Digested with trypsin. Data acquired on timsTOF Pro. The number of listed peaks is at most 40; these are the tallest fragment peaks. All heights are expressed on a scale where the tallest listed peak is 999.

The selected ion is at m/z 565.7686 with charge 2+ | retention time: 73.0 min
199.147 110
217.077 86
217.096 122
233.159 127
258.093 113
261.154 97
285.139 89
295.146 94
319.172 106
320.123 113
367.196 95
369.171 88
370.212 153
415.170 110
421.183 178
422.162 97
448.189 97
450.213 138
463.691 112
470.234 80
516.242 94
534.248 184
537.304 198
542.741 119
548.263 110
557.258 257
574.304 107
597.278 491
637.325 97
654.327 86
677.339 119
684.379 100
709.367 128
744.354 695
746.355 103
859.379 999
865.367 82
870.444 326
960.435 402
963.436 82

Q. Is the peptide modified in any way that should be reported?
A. None.

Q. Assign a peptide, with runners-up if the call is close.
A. GITDFFMSGR
Estimated confidence: 99%
Not ruled out: none found

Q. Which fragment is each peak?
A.
319.172  y3
450.213  y4
597.278  y5
744.354  y6
859.379  y7
960.435  y8
534.248  b5
421.183  y7-H2O++
369.171  b4-H2O
516.242  b5-H2O
557.258  p-NH3++
295.146  internal FF

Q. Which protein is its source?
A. Phosphatidate phosphatase APP1 catalytic domain-containing protein (BKM63_10350, A0A1J7CKB9), residues 214 to 223 (shared; other genes: 1).

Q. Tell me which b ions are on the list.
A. b5.